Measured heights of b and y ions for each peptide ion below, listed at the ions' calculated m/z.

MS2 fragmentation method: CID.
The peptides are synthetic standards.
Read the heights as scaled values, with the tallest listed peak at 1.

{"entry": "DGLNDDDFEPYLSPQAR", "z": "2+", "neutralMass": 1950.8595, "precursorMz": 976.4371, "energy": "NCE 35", "mass_to_charge": [471.2674,515.2096,558.2994,630.2366,671.3835,745.2635,833.8708,834.4468,890.4128,892.3319,918.9236,931.4996,1021.3745,1060.5422,1118.4272,1207.6106,1281.4906,1322.6376,1394.5747,1437.6644,1481.6067,1552.6914,1777.7551], "y": [0.26,0.02,0.55,0.03,0.11,0.04,0.04,0.04,0.01,0.08,0.02,1.00,0.32,0.20,0.01,0.08,0.06,0.05,0.31,0.04,0.15,0.03,0.02], "assignment": ["y4","b5","y5","b6","y6","b7","y14 2+","y7","y15 2+","b8","y16 2+","y8","b9","y9","b10","y10","b11","y11","b12","y12","b13","y13","b16"]}

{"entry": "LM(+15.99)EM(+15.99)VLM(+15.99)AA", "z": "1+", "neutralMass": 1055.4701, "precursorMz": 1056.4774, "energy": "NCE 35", "mass_to_charge": [390.1693,520.2800,537.2047,636.2731,667.3154,749.3572,796.3579,896.3926,967.4297], "y": [0.02,0.01,0.05,0.21,0.06,0.29,0.07,0.55,1.00], "assignment": ["b3","y5","b4","b5","y6","b6","y7","b7","b8"]}

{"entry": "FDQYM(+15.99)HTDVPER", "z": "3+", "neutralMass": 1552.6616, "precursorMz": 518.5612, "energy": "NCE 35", "mass_to_charge": [175.1190,201.1108,263.1026,304.1616,358.6823,391.1612,401.2143,419.6631,427.2118,470.1869,500.2827,527.7004,554.2245,577.2346,582.2611,615.3097,625.7610,646.2904,690.2823,701.2599,703.8039,716.3574,838.3188,853.4163,1054.3934,1153.4619], "y": [0.03,0.05,0.27,0.01,0.01,0.11,0.43,0.09,0.15,0.05,0.47,0.09,0.08,0.13,0.77,0.12,0.04,0.65,0.03,0.03,1.00,0.07,0.01,0.03,0.02,0.02], "assignment": ["y1","y3 2+","b2","y2","y6 2+","b3","y3","b6 2+","y7 2+","b7 2+","y4","b8 2+","b4","b9 2+","y9 2+","y5","b10 2+","y10 2+","b11 2+","b5","y11 2+","y6","b6","y7","b8","b9"]}

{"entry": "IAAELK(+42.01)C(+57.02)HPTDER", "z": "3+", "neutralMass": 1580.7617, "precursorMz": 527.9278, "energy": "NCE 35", "mass_to_charge": [185.1284,256.1656,304.1616,385.2082,457.6929,498.2922,542.7457,599.2877,617.2889,639.8110,663.8090,668.3978,699.3275,734.8461], "y": [0.06,0.02,0.11,0.03,0.05,0.02,0.08,0.13,0.01,0.11,0.14,0.02,1.00,0.21], "assignment": ["b2","b3","y2","b4","y7 2+","b5","y8 2+","y9 2+","y5","b11 2+","y10 2+","b6","y11 2+","y12 2+"]}

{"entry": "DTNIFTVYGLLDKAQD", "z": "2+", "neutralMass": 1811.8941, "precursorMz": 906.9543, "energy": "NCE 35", "mass_to_charge": [262.1034,331.1248,333.1405,444.2089,461.2354,576.2624,591.2773,689.3464,692.3250,740.8878,741.8956,776.4063,791.3934,798.9171,802.4305,840.4356,849.4409,859.4520,954.4567,1011.4782,1022.5153,1121.5837,1124.5623,1222.6313,1237.6464,1352.6732,1369.6998,1480.7682,1482.7838,1551.8053], "y": [0.03,0.02,0.03,0.08,0.06,0.14,0.05,0.14,0.06,0.08,0.04,0.65,0.15,0.02,0.06,1.00,0.02,0.22,0.14,0.02,0.28,0.04,0.12,0.07,0.16,0.10,0.10,0.10,0.03,0.31], "assignment": ["y2","b3","y3","b4","y4","y5","b5","y6","b6","b13 2+","y13 2+","b14 2+","b7","y14 2+","y7","b15 2+","y15 2+","y8","b8","b9","y9","y10","b10","y11","b11","b12","y12","b13","y13","b14"]}

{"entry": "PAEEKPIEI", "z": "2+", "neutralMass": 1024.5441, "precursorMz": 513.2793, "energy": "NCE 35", "mass_to_charge": [169.0972,261.1445,298.1397,326.6687,364.7131,374.2286,383.2107,427.1823,429.2344,447.7320,471.2813,555.2773,599.3763,652.3301,728.4189,765.4141,857.4615,894.4567,928.4986], "y": [0.29,0.08,0.26,0.01,0.02,0.06,0.09,0.31,0.02,1.00,0.34,0.25,0.23,0.04,0.34,0.67,0.90,0.48,0.42], "assignment": ["b2","y2","b3","b6 2+","y6 2+","y3","b7 2+","b4","y7 2+","b8 2+","y4","b5","y5","b6","y6","b7","y7","b8","y8"]}

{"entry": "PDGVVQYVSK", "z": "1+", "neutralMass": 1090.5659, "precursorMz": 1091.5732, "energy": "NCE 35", "mass_to_charge": [369.1768,468.2453,496.2766,596.3038,624.3351,723.4036,759.3672,822.4720,858.4356,879.4935,945.4677,994.5204], "y": [0.07,0.11,0.11,0.18,0.16,0.15,0.41,0.02,0.42,1.00,0.19,0.04], "assignment": ["b4","b5","y4","b6","y5","y6","b7","y7","b8","y8","b9","y9"]}

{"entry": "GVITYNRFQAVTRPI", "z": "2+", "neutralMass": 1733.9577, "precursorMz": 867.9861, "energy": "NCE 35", "mass_to_charge": [371.2289,385.2558,486.3035,540.2853,544.3222,575.8038,585.3719,601.3436,656.4090,675.8619,682.8753,733.3992,753.9124,784.4676,789.9412,802.4388,804.4363,839.4754,931.5359,951.5047,1079.5632,1150.6003,1249.6688,1350.7164], "y": [0.02,0.03,0.09,0.03,0.03,0.02,0.09,0.03,0.12,0.03,0.03,0.05,1.00,0.10,0.09,0.10,0.12,0.03,0.26,0.05,0.10,0.14,0.21,0.09], "assignment": ["b4","y3","y4","b9 2+","y9 2+","b10 2+","y5","y10 2+","y6","b12 2+","y11 2+","y12 2+","b13 2+","y7","y13 2+","b14 2+","b7","y14 2+","y8","b8","b9","b10","b11","b12"]}

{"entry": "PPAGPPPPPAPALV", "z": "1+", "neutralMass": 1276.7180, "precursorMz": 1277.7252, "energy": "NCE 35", "mass_to_charge": [399.2602,420.2242,470.2973,517.2769,567.3501,614.3297,664.4028,711.3824,761.4556,808.4352,858.5084,879.4723,955.5612,976.5251,1012.5826,1047.5621,1083.6198,1160.6462,1180.6725], "y": [0.04,0.03,0.01,0.07,0.07,0.09,0.47,0.06,1.00,0.02,0.90,0.44,0.81,0.02,0.21,0.16,0.08,0.44,0.16], "assignment": ["y4","b5","y5","b6","y6","b7","y7","b8","y8","b9","y9","b10","y10","b11","y11","b12","y12","b13","y13"]}

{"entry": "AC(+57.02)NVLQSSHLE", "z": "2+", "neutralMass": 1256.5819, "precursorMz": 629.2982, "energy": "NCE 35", "mass_to_charge": [232.0750,261.1445,286.6374,346.1180,350.6667,398.2034,407.2087,445.1864,456.7429,485.2354,499.2296,513.7643,555.7717,558.2704,572.2675,593.7797,686.3290,700.3260,773.3610,813.4101,860.3931,912.4785,997.4520,1026.5215,1110.5360], "y": [0.26,0.02,0.02,0.08,0.02,0.40,0.02,0.39,0.02,0.22,0.08,0.06,0.35,0.46,0.90,0.32,0.34,0.28,0.15,1.00,0.27,0.15,0.09,0.47,0.04], "assignment": ["b2","y2","y5 2+","b3","y6 2+","y3","y7 2+","b4","y8 2+","y4","b9 2+","y9 2+","b10 2+","b5","y5","y10 2+","b6","y6","b7","y7","b8","y8","b9","y9","b10"]}

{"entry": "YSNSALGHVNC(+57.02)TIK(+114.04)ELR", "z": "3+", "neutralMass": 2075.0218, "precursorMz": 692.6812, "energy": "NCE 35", "mass_to_charge": [209.1264,251.1026,288.2030,330.1954,365.1456,386.7374,415.6932,417.2456,437.2613,452.1776,465.2274,517.2766,522.2489,523.2147,574.2980,602.2642,623.8323,636.2988,652.7880,659.3835,692.3617,720.8724,772.4676,777.4145,812.9330,830.3792,856.4490,873.5153,894.9203,913.4705,929.4476,951.4623,956.9865,1033.5459,1043.4905,1147.5889,1203.5211,1304.5688,1417.6528], "y": [0.01,0.07,0.13,0.04,0.05,0.11,0.03,0.16,0.06,0.04,0.10,0.09,0.03,0.06,0.07,0.08,0.12,0.10,0.12,0.50,0.03,0.56,0.15,0.66,0.50,0.13,0.57,0.20,0.09,1.00,0.07,0.06,0.43,0.05,0.06,0.05,0.03,0.02,0.02], "assignment": ["y3 2+","b2","y2","y4 2+","b3","y5 2+","b8 2+","y3","y6 2+","b4","b9 2+","y7 2+","b10 2+","b5","y8 2+","b11 2+","y9 2+","b6","b12 2+","y4","y10 2+","y11 2+","y5","y12 2+","y13 2+","b8","y14 2+","y6","b15 2+","y15 2+","b9","b16 2+","y16 2+","y7","b10","y8","b11","b12","b13"]}